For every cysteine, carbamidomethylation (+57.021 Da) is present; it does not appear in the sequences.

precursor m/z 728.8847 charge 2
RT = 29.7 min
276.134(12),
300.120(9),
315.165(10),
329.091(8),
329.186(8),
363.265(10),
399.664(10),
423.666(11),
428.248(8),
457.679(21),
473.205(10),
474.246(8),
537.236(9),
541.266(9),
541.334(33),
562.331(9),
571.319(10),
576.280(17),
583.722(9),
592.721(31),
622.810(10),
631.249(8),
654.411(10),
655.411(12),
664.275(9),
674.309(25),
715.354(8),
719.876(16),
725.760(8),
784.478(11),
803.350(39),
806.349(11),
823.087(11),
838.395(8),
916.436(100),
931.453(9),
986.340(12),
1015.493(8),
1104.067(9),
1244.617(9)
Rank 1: IVTQVIETPDGER (confidence 90%)
PTMs: none; Elemental formula: C62H105N17O23; Monoisotopic mass: 1455.7569 Da; Precursor error: -1.4 ppm; Share of listed intensity explained: 44%; Protein match: MerR-family transcriptional regulator (CCNA_01840, A0A0H3C8X6); Residues: 376-388; Precursor neutral mass: 1455.755 Da
Marked peaks: VTQV internal at 428.248; b5 at 541.334; y11++ at 622.810; b6 at 654.411; y6 at 674.309; parent-H2O++ at 719.876; y7 at 803.350; y8 at 916.436; y9 at 1015.493; y11 at 1244.617

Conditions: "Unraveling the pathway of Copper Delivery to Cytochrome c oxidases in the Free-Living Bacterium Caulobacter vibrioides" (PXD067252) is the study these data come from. Species: Caulobacter vibrioides NA1000. Sample details: strain: NA1000; material: whole cells. Digestion: trypsin. Acquisition was done on timsTOF Pro.